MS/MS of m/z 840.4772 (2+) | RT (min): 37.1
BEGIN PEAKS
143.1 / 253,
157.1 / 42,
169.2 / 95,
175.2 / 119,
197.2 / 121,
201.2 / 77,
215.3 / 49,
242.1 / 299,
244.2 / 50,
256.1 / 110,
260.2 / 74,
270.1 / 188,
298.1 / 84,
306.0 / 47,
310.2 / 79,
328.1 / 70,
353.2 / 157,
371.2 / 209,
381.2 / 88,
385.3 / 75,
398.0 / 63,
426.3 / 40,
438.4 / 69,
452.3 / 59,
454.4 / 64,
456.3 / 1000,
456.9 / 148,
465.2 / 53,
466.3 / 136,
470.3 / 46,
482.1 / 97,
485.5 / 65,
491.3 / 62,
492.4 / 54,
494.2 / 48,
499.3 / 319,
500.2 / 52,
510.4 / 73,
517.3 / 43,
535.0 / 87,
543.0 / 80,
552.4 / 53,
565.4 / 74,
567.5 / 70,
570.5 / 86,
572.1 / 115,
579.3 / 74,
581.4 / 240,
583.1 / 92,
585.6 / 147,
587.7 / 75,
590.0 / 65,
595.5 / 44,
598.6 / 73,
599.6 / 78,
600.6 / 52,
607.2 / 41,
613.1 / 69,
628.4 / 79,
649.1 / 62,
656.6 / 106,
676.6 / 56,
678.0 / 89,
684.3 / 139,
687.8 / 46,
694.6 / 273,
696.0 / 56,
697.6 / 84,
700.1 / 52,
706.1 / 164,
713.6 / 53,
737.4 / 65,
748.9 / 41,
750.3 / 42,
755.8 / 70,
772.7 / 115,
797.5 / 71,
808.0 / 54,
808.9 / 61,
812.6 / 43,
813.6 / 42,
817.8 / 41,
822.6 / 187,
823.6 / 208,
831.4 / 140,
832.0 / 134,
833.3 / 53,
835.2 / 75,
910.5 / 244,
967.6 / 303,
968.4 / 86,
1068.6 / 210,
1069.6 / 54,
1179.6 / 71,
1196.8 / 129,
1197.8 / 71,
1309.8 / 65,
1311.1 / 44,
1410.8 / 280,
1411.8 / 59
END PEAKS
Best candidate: [Carbamidomethyl]-LVTLQTGPEGKPVQR, 0.80 or another sequence or form, 0.20
Matched peaks:
y4 499.3
y9 967.6
a2 242.1
y13 1410.8
a1 143.1
y8 910.5
y10 1068.6
b3 371.2
b2 270.1
y13²⁺ 706.1
b3-H2O 353.2
prec-H2O²⁺ 831.4
y6 684.3
b4-H2O 466.3
y1 175.2
y10²⁺ 535.0
y3-NH3 385.3
y11-NH3 1179.6
y12 1309.8
y13 isotope 1411.8
y10 isotope 1069.6
y4 isotope 500.2
y1-H2O 157.1

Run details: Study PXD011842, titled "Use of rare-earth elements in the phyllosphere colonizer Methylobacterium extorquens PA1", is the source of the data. The biological material was derived from Methylorubrum extorquens PA1. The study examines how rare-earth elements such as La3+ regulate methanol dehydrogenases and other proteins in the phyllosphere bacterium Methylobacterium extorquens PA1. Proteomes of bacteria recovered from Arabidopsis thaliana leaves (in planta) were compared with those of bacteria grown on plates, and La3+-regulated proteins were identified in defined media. Sample details: strain: PA1; material: bacterial cells. The sample was digested using trypsin. Fragment spectra were generated by HCD and measured on Orbitrap Fusion. MS2 resolution: low (0.5 m/z tolerance).